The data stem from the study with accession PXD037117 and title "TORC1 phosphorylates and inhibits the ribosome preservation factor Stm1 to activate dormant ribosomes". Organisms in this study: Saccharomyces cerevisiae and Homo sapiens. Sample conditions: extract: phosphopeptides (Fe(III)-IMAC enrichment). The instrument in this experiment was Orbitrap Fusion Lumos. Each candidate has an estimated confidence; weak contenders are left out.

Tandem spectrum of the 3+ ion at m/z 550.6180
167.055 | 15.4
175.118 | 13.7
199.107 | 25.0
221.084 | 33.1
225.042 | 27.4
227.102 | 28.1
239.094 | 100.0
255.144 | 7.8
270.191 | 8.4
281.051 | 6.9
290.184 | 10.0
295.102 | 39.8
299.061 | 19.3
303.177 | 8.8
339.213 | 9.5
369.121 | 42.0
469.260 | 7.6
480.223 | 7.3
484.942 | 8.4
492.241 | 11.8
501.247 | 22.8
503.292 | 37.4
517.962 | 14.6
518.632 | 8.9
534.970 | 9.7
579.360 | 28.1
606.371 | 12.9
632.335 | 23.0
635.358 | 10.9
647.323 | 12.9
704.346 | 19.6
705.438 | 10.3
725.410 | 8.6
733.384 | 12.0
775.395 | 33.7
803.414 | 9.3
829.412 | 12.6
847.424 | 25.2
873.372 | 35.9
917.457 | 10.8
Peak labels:
175.118 y1 +R
303.177 y2 +Q
503.292 y4 +SI
632.335 y5 +E
733.384 y6 +T
847.424 y7 +N
270.191 b2 +RI
647.323 b5 +S(+79.97)PL
704.346 b6 +G
803.414 b7 +V
917.457 b8 +N
829.412 y7-H2O
339.213 b3-H3PO4
606.371 b6-H3PO4
705.438 b7-H3PO4
501.247 b9-NH3++
First choice: RIS(+79.97)PLGVNTESIQR
Estimated probability: 0.99
Elemental formula: C66H117N22O25P
Neutral mass: 1648.832 Da